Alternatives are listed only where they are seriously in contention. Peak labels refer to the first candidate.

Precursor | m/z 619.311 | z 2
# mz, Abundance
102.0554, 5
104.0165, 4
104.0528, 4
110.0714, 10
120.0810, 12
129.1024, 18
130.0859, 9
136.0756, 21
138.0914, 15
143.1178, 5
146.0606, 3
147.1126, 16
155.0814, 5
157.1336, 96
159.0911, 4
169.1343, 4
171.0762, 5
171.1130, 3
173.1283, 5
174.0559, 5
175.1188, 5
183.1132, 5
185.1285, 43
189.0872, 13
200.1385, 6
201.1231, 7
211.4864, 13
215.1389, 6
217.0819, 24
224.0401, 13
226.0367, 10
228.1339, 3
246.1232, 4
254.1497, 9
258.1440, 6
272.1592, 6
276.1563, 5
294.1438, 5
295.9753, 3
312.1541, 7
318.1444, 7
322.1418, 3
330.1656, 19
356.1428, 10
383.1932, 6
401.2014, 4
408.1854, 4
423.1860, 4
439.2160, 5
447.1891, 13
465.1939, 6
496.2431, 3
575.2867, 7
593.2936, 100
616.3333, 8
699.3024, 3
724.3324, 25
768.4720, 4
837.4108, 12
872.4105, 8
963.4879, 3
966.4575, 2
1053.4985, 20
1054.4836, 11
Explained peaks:
| m/z | ion |
|---|---|
| 147.1126 | y1 |
| 276.1563 | y2 |
| 439.2160 | y3 |
| 496.2431 | y4 |
| 593.2936 | y5 |
| 724.3324 | y6 |
| 837.4108 | y7 |
| 966.4575 | y8 |
| 1053.4985 | y9 |
| 185.1285 | b2 |
| 272.1592 | b3 |
| 401.2014 | b4 |
| 129.1024 | y1-H2O |
| 130.0859 | y1-NH3 |
| 258.1440 | y2-H2O |
| 575.2867 | y5-H2O |
| 254.1497 | b3-H2O |
| 383.1932 | b4-H2O |
| 157.1336 | a2 |
| 155.0814 | int. PG |
| 173.1283 | int. LS-CO |
| 183.1132 | int. LS-H2O |
| 189.0872 | int. SE-CO |
| 201.1231 | int. LS |
| 217.0819 | int. SE |
| 312.1541 | int. LSE-H2O |
| 318.1444 | int. PGY |
| 330.1656 | int. LSE |
| 447.1891 | int. PGYE |
| 102.0554 | imm. E |
| 104.0528 | imm. M |
| 136.0756 | imm. Y |
Peptide: ALSELMPGYEK
Reliability: 99%
Modified residues: none; Molecular formula: C55H88N12O18S; Calculated mass: 1236.6060 Da; Explained intensity: 73%; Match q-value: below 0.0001

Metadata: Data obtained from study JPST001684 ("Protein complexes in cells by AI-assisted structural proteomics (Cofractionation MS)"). Sample: Bacillus subtilis subsp. subtilis str. 168. Enzyme: trypsin. Recorded on Q Exactive.